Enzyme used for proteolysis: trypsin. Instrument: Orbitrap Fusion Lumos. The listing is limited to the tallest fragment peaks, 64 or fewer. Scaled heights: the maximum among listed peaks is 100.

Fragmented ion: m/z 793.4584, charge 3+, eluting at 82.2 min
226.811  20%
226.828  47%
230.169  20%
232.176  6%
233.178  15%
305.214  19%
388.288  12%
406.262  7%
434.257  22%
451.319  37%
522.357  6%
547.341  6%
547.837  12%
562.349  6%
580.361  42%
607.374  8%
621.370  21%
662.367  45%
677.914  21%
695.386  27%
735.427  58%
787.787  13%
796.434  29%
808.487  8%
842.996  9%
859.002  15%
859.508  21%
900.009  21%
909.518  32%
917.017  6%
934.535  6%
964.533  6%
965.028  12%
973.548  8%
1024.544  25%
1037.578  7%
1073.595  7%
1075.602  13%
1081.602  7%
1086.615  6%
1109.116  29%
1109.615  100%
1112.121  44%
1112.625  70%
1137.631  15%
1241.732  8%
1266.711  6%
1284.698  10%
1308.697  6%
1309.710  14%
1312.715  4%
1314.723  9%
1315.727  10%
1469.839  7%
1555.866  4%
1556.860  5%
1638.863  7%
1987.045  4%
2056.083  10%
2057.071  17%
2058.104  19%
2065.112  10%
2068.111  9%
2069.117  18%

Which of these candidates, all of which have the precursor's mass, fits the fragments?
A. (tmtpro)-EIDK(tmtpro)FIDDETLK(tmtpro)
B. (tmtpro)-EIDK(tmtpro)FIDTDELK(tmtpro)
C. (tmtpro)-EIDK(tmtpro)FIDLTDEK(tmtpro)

C, namely (tmtpro)-EIDK(tmtpro)FIDLTDEK(tmtpro).

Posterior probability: 99%
Assignments:
305.214  intact tag
406.262  a1
434.257  b1
451.319  y1
547.341  b2
547.837  b4++
562.349  y2-H2O
580.361  y2
621.370  b5++
662.367  b3
677.914  b6++
695.386  y3
735.427  b7++
787.787  precursor-NH3+++
796.434  y4
808.487  internal IDK(tmtpro)F
859.002  y9++
859.508  y9++ isotope
900.009  b10++
909.518  y5
964.533  b11++
965.028  b11++ isotope
1024.544  y6
1137.631  y7
1241.732  b5
1284.698  y8
1469.839  b7